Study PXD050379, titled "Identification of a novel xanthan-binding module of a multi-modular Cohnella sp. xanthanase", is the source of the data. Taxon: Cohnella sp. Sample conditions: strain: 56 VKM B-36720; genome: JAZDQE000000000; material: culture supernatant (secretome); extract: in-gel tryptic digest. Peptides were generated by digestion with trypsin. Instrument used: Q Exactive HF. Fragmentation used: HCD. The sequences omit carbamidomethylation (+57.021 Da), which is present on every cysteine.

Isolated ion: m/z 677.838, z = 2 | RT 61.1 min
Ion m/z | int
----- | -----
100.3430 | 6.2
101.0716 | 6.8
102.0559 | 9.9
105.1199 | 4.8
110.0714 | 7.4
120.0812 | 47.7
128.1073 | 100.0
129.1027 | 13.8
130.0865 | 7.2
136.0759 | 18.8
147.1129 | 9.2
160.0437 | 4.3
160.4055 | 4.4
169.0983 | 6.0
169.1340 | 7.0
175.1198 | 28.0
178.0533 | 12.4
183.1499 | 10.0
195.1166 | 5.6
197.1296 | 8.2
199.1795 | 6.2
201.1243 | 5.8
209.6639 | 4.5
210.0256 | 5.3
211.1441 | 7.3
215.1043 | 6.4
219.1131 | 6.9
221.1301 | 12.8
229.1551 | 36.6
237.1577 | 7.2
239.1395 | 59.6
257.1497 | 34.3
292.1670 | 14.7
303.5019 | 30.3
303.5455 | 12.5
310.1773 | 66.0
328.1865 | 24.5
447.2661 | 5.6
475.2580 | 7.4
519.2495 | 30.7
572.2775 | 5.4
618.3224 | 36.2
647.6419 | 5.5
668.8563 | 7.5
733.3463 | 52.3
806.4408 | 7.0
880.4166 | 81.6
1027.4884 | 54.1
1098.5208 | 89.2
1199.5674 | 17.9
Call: (+42.01)-ITAFFDVSQER 85% or none of these 15%
Modified residues: acetylation on the N-terminus; Formula: C61H91N15O20; Calculated monoisotopic mass: 1353.6565 Da; Explained intensity: 75%; Backbone bonds with an ion: 8 of 10; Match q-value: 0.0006; From protein: Gfo/Idh/MocA family oxidoreductase (KB449_19410, A0ABT6TJY5); Precursor neutral mass: 1353.661 Da; Stretches of unproven order: S8-E10
Peak assignments: y1 = 175.1198 | y4 = 519.2495 | y5 = 618.3224 | y6 = 733.3463 | y7 = 880.4166 | y8 = 1027.4884 | y9 = 1098.5208 | y10 = 1199.5674 | b2 = 257.1497 | b3 = 328.1865 | b4 = 475.2580 | b2-H2O = 239.1395 | b3-H2O = 310.1773 | a1 = 128.1073 | a2 = 229.1551 | int. DV = 215.1043 | int. AF = 219.1131 | imm Q = 101.0716 | imm E = 102.0559 | imm F = 120.0812